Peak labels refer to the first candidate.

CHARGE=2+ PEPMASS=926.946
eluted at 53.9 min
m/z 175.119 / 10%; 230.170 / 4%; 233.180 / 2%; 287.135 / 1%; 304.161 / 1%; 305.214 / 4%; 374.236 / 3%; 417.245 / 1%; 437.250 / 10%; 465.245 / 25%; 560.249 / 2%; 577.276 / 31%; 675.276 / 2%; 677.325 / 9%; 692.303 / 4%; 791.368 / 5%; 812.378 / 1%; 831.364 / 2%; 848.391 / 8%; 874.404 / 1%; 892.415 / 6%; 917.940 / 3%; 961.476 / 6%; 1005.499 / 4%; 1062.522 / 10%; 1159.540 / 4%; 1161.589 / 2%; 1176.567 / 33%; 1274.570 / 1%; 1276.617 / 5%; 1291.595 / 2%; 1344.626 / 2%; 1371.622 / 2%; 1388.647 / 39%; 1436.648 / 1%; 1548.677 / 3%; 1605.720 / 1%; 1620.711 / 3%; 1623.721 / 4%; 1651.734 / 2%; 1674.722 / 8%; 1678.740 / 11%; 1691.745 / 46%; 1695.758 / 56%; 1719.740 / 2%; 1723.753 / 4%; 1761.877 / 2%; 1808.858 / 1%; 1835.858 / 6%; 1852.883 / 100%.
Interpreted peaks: 175.119 -> y(1) +R, 304.161 -> y(2) +E, 417.245 -> y(3) +I, 577.276 -> y(4) +C(cam), 692.303 -> y(5) +D, 848.391 -> y(7) +GV, 961.476 -> y(8) +L, 1176.567 -> y(10) +NT, 1291.595 -> y(11) +D, 1388.647 -> y(12) +P, 465.245 -> b(1) +(tmtpro)-C(cam), 677.325 -> b(3) +PD, 791.368 -> b(4) +N, 892.415 -> b(5) +T, 1005.499 -> b(6) +L, 1062.522 -> b(7) +G, 1161.589 -> b(8) +V, 1276.617 -> b(9) +D, 1436.648 -> b(10) +C(cam), 287.135 -> y(2)-NH3, 560.249 -> y(4)-NH3, 675.276 -> y(5)-NH3, 831.364 -> y(7)-NH3, 1159.540 -> y(10)-NH3, 1274.570 -> y(11)-NH3, 1371.622 -> y(12)-NH3, 874.404 -> b(5)-H2O, 437.250 -> a(1), 917.940 -> precursor-H2O^2, 1852.883 -> precursor, 305.214 -> intact tag
Possible sequences: {"(tmtpro)-C(cam)PDNTLGVDC(cam)IER": 0.99}
Mods: a TMTpro tag on the N-terminus, carbamidomethylation on C1 and carbamidomethylation on C10; Monoisotopic mass: 1851.8780 Da; Matched intensity: 68%; Bonds covered: 12 of 12; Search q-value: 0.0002

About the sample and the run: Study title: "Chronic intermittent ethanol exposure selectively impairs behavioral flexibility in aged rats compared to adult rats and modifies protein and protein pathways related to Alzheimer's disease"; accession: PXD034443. Sample species: Rattus norvegicus. Sample details: material: hippocampus; time: aged (70 weeks old at start); tmt mix: ethanol gavage and water gavage rats; fraction: 11. Proteolysis: trypsin. Acquisition instrument: Q Exactive HF.